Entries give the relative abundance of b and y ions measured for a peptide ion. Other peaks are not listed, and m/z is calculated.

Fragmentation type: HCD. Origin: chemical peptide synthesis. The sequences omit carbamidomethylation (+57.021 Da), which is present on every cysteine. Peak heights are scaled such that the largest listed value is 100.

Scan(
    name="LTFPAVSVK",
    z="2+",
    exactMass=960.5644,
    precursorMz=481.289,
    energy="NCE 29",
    mz=[147.11, 215.14, 246.18, 300.69, 333.21, 374.22, 432.28, 503.32, 600.37, 747.44, 848.49],
    I=[5, 27, 2, 30, 12, 26, 7, 10, 100, 66, 25],
    ion=["y1", "b2", "y2", "y6^2", "y3", "y7^2", "y4", "y5", "y6", "y7", "y8"]
)

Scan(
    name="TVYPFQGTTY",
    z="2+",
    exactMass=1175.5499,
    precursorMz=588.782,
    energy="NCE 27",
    mz=[182.08, 201.12, 283.13, 364.19, 441.20, 569.26, 608.31, 736.37, 793.39, 813.38, 894.44, 976.44, 995.48],
    I=[100, 59, 43, 14, 5, 10, 4, 6, 6, 28, 8, 23, 10],
    ion=["y1", "b2", "y2", "b3", "y4", "y5", "b5", "b6", "b7", "y7", "b8", "y8", "b9"]
)

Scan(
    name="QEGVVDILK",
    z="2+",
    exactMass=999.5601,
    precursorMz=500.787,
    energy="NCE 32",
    mz=[147.11, 258.11, 260.20, 294.19, 315.13, 343.73, 373.28, 414.20, 488.31, 513.27, 587.38, 628.29, 686.44, 743.47, 872.51],
    I=[40, 10, 36, 1, 2, 1, 27, 1, 40, 1, 100, 2, 7, 59, 8],
    ion=["y1", "b2", "y2", "y5^2", "b3", "y6^2", "y3", "b4", "y4", "b5", "y5", "b6", "y6", "y7", "y8"]
)

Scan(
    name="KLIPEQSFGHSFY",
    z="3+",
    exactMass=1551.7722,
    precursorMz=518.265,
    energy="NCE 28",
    mz=[182.08, 242.19, 291.19, 329.15, 355.22, 355.27, 379.17, 398.73, 416.18, 422.68, 452.32, 486.71, 553.24, 569.31, 581.37, 599.76, 610.26, 612.82, 656.30, 686.36, 709.42, 757.33, 796.46, 844.36, 972.42],
    I=[67, 8, 9, 4, 5, 100, 9, 4, 2, 7, 25, 3, 6, 6, 57, 35, 33, 14, 4, 8, 17, 28, 10, 51, 4],
    ion=["y1", "b2", "b5^2", "y2", "b6^2", "b3", "y6^2", "b7^2", "y3", "y7^2", "b4", "y8^2", "y4", "b10^2", "b5", "y10^2", "y5", "b11^2", "y11^2", "b12^2", "b6", "y6", "b7", "y7", "y8"]
)

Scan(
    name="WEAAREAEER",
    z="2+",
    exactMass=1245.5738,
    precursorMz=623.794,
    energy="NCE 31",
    mz=[175.12, 304.16, 316.13, 387.17, 395.20, 430.71, 433.20, 458.20, 466.23, 504.24, 530.75, 614.30, 633.28, 743.35, 814.38, 943.43, 1072.47],
    I=[45, 100, 13, 4, 1, 3, 1, 1, 68, 12, 4, 6, 12, 7, 4, 86, 29],
    ion=["y1", "y2", "b2", "b3", "y6^2", "y7^2", "y3", "b4", "y8^2", "y4", "y9^2", "b5", "y5", "b6", "b7", "b8", "b9"]
)

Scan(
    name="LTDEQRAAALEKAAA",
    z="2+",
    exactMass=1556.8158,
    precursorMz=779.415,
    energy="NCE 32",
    mz=[161.09, 215.14, 360.22, 535.29, 699.37, 734.89, 885.44, 956.48, 1069.56, 1198.61, 1326.70],
    I=[6, 6, 21, 6, 100, 38, 12, 33, 41, 76, 12],
    ion=["y2", "b2", "y4", "b10^2", "b13^2", "b14^2", "b8", "b9", "b10", "b11", "b12"]
)

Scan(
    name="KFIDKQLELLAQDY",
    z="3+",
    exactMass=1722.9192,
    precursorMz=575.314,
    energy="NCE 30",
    mz=[182.08, 276.17, 297.11, 389.25, 425.17, 437.26, 496.20, 501.78, 504.28, 558.33, 614.87, 632.38, 650.39, 714.42, 760.44, 771.93, 873.52, 1002.56, 1115.65, 1228.73, 1299.77],
    I=[100, 4, 65, 11, 3, 3, 2, 8, 10, 34, 46, 4, 32, 13, 5, 39, 5, 8, 11, 6, 3],
    ion=["y1", "b2", "y2", "b3", "y3", "b7^2", "y4", "b8^2", "b4", "b9^2", "b10^2", "b5", "b11^2", "b12^2", "b6", "b13^2", "b7", "b8", "b9", "b10", "b11"]
)